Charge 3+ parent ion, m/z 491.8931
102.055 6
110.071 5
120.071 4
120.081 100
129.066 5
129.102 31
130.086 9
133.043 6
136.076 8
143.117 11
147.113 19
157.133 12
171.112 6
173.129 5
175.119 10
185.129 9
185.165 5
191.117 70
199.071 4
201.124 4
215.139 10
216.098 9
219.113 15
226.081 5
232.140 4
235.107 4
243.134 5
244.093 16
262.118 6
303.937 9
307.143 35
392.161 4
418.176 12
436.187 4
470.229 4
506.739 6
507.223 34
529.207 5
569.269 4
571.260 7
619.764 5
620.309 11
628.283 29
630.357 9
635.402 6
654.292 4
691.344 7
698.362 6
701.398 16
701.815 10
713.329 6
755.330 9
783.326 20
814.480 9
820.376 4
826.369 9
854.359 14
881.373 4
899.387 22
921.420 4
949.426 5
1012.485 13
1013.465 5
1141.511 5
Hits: unknown

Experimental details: Sample source (organism): Mus musculus. The study examines brain proteome changes in a creatine transporter (Slc6a8) knockout mouse model of creatine transporter deficiency and the effect of intranasal dodecyl creatine ester treatment. Label-free proteomics was done on cortex, hippocampus, cerebellum, brain stem and muscle from wild-type, vehicle-treated knockout and treated knockout mice (8 per group). This run set holds vehicle-treated knockout and wild-type mice. The enzyme used for digestion was trypsin. The instrument was Q Exactive HF, and the fragmentation method was HCD.